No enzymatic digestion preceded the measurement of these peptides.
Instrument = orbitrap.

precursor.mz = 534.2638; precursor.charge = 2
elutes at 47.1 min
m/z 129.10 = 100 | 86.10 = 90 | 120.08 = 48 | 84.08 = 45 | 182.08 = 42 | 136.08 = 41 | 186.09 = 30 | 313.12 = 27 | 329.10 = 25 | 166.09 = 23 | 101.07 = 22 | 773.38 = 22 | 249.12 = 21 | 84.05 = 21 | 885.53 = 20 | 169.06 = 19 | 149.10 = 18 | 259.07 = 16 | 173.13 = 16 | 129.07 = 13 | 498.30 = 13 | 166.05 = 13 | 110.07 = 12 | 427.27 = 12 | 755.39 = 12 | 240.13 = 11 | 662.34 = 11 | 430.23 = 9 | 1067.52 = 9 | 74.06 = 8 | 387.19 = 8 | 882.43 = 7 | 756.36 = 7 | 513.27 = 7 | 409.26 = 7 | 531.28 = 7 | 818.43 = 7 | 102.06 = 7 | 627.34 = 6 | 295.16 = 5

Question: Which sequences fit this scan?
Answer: GQKLAEQM(ox)F
ID confidence: 0.99

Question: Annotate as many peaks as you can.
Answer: {"E-H2O immonium": 84.05, "K-NH3 immonium": 84.08, "L/I immonium": 86.10, "Q immonium": 101.07, "E immonium": 102.06, "F immonium": 120.08, "y1": 166.09, "b2-NH3": 169.06, "b2": 186.09, "y2-CH4SO": 249.12, "y2": 313.12, "b4-H2O": 409.26, "b4": 427.27, "b5": 498.30, "b6": 627.34, "b7": 755.39, "y7-CH4SO": 818.43, "y7": 882.43, "p": 1067.52}

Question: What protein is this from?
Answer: Signal peptidase complex subunit 1 (SPCS1, Q9Y6A9), residues 83 to 91.